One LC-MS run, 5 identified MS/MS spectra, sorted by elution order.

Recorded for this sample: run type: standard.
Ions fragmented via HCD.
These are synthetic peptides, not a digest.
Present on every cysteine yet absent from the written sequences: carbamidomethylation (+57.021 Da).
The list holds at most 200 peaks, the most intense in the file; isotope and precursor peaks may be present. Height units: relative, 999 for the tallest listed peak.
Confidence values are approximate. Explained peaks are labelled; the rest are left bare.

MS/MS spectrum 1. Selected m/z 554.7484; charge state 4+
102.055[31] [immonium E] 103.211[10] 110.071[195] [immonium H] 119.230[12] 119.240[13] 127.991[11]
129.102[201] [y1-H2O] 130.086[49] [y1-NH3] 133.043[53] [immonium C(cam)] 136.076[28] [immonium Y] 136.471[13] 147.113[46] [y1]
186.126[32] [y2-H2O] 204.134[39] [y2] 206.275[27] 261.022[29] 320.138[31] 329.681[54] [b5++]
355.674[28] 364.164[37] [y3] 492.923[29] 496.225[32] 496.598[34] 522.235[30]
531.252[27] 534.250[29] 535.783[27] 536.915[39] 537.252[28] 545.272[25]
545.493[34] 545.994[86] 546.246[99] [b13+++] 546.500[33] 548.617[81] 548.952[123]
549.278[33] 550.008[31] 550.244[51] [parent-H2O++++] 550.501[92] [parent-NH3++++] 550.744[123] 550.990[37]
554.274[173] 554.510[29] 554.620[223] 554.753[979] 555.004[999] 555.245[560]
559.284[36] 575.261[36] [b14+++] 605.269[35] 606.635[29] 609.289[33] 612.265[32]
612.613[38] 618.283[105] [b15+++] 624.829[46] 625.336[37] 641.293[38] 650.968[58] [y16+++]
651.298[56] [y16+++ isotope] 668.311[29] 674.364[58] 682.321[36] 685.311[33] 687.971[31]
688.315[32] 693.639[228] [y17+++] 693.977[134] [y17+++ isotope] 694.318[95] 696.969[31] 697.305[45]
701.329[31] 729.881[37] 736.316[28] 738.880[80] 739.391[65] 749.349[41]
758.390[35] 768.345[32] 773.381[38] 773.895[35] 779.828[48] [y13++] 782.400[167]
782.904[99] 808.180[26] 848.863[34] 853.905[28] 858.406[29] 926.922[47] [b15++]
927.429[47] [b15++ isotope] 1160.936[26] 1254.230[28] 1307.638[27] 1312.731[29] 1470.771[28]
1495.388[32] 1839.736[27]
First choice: HQRVHSGERPYECSECGK, 90%
Modified residues: only the fixed ones
Calculated mass: 2214.9647 Da
Mass error: -0.1 ppm

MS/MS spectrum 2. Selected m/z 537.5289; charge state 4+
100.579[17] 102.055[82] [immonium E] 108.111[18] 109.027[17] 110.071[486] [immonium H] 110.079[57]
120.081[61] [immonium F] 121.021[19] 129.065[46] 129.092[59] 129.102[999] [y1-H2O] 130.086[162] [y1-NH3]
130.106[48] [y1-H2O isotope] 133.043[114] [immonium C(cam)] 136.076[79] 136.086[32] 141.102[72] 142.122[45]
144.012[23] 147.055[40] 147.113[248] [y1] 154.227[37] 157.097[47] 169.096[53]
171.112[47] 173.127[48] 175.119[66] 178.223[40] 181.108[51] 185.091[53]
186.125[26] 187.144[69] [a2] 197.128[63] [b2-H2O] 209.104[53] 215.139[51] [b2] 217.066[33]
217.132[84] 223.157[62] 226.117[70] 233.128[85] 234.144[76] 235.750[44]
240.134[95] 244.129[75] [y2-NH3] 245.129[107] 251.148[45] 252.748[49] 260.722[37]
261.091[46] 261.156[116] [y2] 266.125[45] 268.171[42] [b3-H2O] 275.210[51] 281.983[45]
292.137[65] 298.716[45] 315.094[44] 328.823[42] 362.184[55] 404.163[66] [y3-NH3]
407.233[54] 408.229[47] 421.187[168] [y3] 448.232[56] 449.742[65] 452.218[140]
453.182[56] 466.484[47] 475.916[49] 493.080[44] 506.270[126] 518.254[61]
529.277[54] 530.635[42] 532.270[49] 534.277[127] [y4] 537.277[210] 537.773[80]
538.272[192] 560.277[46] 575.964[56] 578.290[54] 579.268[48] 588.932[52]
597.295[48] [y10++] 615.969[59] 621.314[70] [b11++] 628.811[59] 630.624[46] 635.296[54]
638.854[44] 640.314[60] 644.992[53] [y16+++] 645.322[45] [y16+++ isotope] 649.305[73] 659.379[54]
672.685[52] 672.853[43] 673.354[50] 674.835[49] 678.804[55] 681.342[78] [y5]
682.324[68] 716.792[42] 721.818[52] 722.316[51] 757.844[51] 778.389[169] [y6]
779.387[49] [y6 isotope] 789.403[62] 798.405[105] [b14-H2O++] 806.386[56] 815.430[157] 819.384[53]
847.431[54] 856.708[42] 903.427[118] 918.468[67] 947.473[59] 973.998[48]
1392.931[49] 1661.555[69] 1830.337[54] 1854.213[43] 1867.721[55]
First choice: LTAHHRTHTGEKPFICNK, 99%
Modified residues: only the fixed ones
Calculated mass: 2146.0854 Da
Mass error: +0.5 ppm

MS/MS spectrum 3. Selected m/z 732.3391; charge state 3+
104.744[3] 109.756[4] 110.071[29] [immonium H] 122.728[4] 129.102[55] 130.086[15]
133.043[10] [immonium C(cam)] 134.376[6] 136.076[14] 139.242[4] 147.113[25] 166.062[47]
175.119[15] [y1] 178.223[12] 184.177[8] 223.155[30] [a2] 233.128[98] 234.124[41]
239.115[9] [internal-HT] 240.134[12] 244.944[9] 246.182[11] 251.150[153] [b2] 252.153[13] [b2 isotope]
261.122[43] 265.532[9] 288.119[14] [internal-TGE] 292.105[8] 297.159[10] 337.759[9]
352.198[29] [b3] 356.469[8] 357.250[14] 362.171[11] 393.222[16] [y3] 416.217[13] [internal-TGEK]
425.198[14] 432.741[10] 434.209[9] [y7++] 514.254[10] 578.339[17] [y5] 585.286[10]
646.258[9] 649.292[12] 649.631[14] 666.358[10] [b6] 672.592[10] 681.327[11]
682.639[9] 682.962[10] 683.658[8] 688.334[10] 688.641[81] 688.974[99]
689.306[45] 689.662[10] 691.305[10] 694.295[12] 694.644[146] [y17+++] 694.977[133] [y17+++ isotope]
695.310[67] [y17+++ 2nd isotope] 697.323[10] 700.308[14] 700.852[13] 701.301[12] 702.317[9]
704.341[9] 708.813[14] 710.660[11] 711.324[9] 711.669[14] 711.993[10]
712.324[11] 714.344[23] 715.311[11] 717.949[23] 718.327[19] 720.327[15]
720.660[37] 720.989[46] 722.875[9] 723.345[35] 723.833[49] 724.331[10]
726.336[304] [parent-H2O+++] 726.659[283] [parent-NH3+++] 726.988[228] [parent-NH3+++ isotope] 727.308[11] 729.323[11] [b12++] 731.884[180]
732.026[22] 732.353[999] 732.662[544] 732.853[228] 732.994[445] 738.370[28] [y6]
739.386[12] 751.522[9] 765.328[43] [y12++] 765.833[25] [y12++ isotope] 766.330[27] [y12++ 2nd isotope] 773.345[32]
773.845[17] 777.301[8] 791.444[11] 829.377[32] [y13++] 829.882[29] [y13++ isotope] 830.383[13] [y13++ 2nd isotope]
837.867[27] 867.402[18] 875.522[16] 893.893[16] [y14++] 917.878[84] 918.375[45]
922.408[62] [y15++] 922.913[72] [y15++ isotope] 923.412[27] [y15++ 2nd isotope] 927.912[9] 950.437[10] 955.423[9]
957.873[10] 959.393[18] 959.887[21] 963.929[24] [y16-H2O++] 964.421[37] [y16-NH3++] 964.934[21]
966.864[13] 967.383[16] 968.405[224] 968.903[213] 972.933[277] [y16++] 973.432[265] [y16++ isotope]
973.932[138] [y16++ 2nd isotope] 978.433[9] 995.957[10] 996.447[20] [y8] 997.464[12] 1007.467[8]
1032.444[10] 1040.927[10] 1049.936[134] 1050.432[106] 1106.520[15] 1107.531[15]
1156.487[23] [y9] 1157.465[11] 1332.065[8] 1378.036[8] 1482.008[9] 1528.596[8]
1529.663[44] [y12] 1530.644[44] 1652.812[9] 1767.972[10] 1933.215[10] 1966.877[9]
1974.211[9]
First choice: IHTGEKPFECEECGKAFR, 99%
Modified residues: only the fixed ones
Calculated mass: 2193.9936 Da
Mass error: +0.9 ppm

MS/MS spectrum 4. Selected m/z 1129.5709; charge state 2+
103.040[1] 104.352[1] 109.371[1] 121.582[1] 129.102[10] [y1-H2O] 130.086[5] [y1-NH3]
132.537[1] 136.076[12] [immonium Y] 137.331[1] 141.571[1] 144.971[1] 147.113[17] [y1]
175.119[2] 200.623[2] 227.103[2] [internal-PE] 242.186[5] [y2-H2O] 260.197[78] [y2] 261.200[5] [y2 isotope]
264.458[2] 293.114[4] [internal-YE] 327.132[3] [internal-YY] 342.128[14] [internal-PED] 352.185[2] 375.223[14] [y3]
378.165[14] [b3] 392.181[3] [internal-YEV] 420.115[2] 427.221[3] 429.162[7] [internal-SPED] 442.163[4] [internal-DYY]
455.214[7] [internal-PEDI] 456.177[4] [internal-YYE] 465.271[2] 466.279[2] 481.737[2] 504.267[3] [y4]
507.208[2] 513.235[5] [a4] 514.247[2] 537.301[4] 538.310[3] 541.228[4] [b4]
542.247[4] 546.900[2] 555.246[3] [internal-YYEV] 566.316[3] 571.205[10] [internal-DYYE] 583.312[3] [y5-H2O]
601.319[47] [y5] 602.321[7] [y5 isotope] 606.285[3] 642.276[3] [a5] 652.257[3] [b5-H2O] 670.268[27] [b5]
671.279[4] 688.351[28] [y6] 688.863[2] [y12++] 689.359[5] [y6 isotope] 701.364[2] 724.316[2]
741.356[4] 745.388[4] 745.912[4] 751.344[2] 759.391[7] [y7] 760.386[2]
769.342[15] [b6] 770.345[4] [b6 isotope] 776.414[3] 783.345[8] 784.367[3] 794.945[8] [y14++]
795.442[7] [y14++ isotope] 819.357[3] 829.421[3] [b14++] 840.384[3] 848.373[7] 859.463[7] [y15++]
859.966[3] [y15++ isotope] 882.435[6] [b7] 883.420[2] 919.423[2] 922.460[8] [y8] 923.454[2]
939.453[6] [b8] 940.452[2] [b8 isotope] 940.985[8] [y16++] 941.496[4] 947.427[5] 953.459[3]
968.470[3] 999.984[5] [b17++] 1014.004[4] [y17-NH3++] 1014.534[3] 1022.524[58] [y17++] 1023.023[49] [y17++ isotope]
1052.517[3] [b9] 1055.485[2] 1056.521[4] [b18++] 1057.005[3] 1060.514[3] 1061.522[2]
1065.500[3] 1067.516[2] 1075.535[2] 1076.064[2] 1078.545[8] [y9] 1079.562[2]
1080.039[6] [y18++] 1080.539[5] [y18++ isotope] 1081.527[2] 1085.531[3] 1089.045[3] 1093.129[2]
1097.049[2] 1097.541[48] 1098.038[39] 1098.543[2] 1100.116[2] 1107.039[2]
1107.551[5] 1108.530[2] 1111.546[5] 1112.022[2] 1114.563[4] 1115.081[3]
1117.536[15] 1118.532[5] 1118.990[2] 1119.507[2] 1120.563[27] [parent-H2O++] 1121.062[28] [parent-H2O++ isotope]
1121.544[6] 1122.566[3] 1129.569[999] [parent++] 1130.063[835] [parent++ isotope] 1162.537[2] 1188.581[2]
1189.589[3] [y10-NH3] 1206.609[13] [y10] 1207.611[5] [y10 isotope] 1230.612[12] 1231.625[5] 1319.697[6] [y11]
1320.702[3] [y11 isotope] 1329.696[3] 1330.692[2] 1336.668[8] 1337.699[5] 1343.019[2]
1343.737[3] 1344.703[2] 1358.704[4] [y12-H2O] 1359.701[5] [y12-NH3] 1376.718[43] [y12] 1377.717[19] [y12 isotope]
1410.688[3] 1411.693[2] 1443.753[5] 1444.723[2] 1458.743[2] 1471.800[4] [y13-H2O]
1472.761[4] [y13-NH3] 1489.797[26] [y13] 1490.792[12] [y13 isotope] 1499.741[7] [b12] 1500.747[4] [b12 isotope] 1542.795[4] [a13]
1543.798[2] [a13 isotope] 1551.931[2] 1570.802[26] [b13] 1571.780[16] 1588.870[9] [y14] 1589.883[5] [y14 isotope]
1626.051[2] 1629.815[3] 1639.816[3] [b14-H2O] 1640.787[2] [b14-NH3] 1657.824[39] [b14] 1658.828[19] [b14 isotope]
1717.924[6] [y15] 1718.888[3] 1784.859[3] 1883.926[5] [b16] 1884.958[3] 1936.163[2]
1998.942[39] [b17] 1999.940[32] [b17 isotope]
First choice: VDYYEVLGLQRYASPEDIK, 99%
Modified residues: none
Calculated mass: 2257.1267 Da
Mass error: +0.3 ppm

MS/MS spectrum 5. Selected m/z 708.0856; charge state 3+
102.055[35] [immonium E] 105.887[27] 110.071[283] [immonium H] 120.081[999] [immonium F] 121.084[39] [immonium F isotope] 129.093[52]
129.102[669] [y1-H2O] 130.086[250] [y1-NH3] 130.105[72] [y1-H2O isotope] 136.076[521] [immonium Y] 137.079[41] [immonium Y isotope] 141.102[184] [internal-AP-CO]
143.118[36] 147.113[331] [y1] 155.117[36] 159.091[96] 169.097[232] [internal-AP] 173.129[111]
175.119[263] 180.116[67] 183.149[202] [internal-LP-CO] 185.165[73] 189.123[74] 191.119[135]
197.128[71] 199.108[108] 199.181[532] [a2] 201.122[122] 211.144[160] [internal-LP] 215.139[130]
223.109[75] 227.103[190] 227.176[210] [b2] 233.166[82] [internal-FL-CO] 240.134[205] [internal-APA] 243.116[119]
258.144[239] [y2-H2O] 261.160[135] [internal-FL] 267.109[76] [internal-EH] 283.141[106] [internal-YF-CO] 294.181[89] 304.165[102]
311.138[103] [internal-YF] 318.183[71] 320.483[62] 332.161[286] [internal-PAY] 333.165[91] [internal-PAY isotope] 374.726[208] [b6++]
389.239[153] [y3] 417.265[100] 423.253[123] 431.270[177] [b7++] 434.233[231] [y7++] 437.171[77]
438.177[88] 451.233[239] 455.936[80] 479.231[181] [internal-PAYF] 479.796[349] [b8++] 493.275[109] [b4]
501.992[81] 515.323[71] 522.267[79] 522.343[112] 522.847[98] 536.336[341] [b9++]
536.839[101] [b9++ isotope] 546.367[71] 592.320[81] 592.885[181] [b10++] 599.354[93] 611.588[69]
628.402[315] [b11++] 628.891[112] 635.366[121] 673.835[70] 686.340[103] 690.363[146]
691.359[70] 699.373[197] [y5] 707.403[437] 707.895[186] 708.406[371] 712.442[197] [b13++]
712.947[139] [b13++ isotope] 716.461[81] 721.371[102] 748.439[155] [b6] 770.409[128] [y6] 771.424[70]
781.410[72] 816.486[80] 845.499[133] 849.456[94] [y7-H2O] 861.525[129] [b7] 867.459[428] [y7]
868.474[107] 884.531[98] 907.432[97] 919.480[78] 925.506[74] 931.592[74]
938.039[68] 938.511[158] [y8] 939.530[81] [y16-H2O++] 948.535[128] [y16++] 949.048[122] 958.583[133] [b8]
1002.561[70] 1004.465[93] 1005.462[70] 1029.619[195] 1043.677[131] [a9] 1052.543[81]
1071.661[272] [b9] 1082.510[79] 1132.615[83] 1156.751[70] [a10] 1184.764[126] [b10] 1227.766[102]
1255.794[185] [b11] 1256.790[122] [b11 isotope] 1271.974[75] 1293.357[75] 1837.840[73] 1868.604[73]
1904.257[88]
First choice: LLEHVRLPLLAPAYFLEK, 99%
Modified residues: none
Calculated mass: 2121.2350 Da
Mass error: -0.0 ppm